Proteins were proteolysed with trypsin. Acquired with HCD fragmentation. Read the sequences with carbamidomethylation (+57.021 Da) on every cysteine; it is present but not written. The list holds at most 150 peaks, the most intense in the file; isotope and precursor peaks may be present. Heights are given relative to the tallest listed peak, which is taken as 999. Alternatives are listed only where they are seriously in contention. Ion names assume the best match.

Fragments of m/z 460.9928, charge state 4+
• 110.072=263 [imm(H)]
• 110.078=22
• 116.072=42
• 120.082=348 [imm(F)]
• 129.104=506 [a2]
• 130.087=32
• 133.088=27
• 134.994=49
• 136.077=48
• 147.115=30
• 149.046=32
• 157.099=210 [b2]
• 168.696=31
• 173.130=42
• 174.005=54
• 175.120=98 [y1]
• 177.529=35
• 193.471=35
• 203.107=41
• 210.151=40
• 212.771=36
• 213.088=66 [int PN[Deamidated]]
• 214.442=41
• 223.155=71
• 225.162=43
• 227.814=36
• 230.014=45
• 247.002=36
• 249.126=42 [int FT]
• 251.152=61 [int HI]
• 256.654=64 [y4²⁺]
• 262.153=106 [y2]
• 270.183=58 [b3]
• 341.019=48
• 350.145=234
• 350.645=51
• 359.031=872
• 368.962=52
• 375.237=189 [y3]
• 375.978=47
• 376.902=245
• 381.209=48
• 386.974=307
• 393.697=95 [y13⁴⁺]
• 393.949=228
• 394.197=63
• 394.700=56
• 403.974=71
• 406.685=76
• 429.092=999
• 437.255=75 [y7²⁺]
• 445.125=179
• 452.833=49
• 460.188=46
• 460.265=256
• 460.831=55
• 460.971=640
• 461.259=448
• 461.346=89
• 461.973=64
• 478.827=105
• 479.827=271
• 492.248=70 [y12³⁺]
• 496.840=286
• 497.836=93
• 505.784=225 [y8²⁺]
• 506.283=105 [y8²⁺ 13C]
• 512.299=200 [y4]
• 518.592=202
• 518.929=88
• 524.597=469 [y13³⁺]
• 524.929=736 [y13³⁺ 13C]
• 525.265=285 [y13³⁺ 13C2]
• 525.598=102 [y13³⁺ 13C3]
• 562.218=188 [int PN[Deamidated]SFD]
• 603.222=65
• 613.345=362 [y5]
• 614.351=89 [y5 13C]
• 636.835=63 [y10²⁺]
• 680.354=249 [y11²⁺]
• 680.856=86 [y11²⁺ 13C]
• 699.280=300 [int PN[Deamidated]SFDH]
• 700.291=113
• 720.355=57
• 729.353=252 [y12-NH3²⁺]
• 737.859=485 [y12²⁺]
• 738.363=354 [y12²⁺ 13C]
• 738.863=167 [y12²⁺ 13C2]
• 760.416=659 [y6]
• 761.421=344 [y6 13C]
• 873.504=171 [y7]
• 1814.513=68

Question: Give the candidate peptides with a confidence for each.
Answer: GVIPN[Deamidated]SFDHIFTHISR (confident, 99%)